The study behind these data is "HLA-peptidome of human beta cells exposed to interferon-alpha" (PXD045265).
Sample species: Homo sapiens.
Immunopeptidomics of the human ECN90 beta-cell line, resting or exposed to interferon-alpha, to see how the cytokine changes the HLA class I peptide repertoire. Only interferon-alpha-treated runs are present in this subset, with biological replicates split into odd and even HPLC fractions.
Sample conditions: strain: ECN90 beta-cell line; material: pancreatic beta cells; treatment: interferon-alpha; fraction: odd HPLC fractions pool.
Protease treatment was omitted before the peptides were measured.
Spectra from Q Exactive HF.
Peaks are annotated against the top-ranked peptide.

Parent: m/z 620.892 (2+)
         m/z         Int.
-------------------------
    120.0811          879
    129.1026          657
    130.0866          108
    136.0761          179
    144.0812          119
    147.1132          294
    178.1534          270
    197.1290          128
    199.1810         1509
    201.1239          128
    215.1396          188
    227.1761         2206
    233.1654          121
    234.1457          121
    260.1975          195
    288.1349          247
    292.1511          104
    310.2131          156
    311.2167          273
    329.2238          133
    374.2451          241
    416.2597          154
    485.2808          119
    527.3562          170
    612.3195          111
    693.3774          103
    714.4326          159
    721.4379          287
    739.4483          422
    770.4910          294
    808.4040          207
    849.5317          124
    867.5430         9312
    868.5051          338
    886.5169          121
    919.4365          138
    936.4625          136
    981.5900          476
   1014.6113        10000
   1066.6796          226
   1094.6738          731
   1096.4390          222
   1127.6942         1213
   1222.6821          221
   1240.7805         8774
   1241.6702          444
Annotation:
1014.6113: y9
867.5430: y8
1240.7805: prec
227.1761: b2
199.1810: a2
1127.6942: y10
120.0811: imm F
1094.6738: b10
129.1026: y1-H2O
981.5900: b9
868.5051: b8
147.1132: y1
770.4910: y7
374.2451: b3
1066.6796: a10
260.1975: y2
527.3562: y5
714.4326: b6
849.5317: y8-H2O
130.0866: y1-NH3
Candidate peptides:
* LLFPSRPGLLK (confidence 99%)
Formula: C60H101N15O13 | Monoisotopic mass: 1239.7703 Da | Bonds covered: 8 of 10 | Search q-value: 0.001